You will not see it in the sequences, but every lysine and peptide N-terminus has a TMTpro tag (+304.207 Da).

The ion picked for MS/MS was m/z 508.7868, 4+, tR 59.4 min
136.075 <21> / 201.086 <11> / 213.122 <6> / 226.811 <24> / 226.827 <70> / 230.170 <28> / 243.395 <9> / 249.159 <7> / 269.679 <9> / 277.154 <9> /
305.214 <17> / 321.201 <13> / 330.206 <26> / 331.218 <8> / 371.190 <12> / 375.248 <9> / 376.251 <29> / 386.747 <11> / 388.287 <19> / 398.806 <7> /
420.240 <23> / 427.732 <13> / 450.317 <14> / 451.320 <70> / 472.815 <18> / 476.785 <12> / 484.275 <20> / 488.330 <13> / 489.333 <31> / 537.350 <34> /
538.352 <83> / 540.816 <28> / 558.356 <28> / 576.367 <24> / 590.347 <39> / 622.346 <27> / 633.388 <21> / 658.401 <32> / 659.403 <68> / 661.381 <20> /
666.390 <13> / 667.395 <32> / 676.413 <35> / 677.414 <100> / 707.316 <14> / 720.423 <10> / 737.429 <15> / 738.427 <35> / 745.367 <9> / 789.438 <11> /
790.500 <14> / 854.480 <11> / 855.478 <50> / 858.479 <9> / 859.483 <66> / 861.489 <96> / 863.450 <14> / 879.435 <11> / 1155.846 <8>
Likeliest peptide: DIGAQYIIIGHSERR [probable]
Calculated mass: 2031.1186 Da
Mass error: -0.3 ppm
Backbone bonds with an ion: 9 of 14
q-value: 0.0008
Precursor neutral mass: 2031.118 Da
Order taken from the database: I2-G3, G10-E13
Peak annotations: 136.08: immonium Y; 305.21: whole tag; 331.22: y2; 371.19: y6 2+; 420.24: b1; 427.73: y7 2+; 484.28: y8 2+; 540.82: y9 2+; 590.35: b3; 622.35: y10 2+; 633.39: a4; 661.38: b4; 789.44: b5

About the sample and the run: The digestion used trypsin. Acquisition was done on Orbitrap Fusion Lumos.